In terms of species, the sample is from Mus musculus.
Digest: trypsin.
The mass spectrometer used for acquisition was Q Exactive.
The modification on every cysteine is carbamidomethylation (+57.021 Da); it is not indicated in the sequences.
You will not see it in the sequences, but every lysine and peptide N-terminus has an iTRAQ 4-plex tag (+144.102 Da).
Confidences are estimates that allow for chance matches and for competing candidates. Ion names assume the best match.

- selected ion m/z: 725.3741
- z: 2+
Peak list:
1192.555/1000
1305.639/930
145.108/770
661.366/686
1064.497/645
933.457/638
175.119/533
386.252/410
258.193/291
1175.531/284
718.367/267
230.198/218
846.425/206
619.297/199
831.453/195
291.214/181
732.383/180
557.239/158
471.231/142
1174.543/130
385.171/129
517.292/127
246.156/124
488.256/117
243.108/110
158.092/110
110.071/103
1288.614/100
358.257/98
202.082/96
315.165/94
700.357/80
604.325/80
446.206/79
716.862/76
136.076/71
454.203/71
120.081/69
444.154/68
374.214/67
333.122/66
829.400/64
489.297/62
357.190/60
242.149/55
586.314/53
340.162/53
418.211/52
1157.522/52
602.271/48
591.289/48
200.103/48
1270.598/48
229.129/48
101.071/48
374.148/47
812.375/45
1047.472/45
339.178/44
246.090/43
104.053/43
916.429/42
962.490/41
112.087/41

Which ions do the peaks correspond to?
101.071 immonium Q | 104.053 immonium M | 112.087 immonium R-NH3 | 145.108 cleaved tag | 158.092 y(1)-NH3+ | 175.119 y(1)+ | 200.103 internal QA | 202.082 internal SN | 229.129 y(2)-NH3+ | 230.198 a(1)+ | 243.108 internal NQ | 246.090 internal MN | 246.156 y(2)+ | 258.193 b(1)+ | 315.165 internal SNL | 333.122 internal MSN | 357.190 y(3)-NH3+ | 358.257 a(2)+ | 374.148 internal MNQ | 374.214 y(3)+ | 386.252 b(2)+ | 446.206 internal MSNL | 471.231 y(4)-NH3+ | 488.256 y(4)+ | 489.297 a(3)+ | 517.292 b(3)+ | 586.314 b(4)-H2O+ | 602.271 y(5)-NH3+ | 604.325 b(4)+ | 619.297 y(5)+ | 700.357 b(5)-H2O+ | 716.862 precursor-NH3++ | 718.367 b(5)+ | 732.383 y(6)+ | 829.400 y(7)-NH3+ | 831.453 b(6)+ | 846.425 y(7)+ | 916.429 y(8)-NH3+ | 933.457 y(8)+ | 962.490 b(7)+ | 1047.472 y(9)-NH3+ | 1064.497 y(9)+ | 1174.543 y(10)-H2O+ | 1175.531 y(10)-NH3+ | 1192.555 y(10)+

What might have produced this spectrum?
IQMSNLMNQAR
Confidence: 99%

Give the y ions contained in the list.
y1, y2, y3, y4, y5, y6, y7, y8, y9 and y10.

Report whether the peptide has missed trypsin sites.
No missed cleavages.